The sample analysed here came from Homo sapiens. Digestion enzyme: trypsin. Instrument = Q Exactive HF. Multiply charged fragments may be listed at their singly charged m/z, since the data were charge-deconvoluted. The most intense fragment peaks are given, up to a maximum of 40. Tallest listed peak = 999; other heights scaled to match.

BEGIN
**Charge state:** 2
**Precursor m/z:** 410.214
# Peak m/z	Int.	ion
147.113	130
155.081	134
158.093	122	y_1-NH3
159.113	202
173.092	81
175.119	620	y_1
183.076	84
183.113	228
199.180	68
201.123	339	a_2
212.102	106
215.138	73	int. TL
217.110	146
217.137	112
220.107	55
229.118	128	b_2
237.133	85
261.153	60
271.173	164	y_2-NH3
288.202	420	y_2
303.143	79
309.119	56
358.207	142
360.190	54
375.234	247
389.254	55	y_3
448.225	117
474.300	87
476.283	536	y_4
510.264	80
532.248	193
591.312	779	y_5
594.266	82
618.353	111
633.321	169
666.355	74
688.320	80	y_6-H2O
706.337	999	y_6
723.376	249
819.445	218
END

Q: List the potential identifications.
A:
1. LDDSTLR: 95%

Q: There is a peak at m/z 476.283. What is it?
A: mz=476.283; ion=y_4; description=the last 4 residues (STLR), charge 1+

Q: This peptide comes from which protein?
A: U4/U6 small nuclear ribonucleoprotein Prp3 (PRPF3, O43395), residues 55 to 61 (shared; other genes: 1).

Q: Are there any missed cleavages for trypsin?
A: Missed cleavages: none.

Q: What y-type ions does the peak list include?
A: y1, y2, y3, y4, y5 and y6.